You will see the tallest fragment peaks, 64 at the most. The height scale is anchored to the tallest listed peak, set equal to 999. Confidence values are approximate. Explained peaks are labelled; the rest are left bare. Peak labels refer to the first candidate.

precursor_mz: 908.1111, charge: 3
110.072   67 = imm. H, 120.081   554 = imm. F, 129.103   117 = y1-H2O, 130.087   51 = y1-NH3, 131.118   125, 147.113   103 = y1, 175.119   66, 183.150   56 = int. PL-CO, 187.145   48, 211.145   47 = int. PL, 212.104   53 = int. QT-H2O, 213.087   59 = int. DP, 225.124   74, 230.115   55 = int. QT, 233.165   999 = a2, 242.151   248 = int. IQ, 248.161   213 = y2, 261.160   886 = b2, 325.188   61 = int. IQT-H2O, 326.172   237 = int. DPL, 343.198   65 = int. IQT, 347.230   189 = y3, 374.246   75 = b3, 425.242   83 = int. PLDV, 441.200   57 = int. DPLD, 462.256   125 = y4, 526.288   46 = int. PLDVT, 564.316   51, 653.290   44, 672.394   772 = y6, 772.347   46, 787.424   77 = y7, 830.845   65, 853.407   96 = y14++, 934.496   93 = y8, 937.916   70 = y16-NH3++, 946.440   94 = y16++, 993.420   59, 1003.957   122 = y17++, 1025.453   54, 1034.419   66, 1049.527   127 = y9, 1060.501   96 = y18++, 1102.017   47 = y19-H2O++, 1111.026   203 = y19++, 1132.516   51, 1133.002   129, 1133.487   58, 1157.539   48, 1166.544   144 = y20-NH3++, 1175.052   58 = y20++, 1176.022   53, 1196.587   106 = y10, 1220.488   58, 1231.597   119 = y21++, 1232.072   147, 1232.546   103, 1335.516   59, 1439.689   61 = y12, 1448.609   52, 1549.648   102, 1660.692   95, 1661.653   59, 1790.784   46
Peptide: LFIQTIDADHEDKFDFDPLDVTK
Match probability: 99%
Other possibilities: none found
Chemical formula: C124H184N28O41
Matched intensity: 79%
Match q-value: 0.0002
Measured neutral mass: 2721.311 Da

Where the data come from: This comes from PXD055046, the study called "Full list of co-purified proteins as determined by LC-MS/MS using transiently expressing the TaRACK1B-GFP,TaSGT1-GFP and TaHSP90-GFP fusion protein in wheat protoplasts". Origin (species): Triticum aestivum. Experimental condition: material: protoplasts; genotype: transient expression of TaSGT1-GFP; treatment: bait TaSGT1-GFP; time: 16 h after transfection; extract: immunoprecipitation eluate. The protease here was trypsin. Dissociation method: HCD.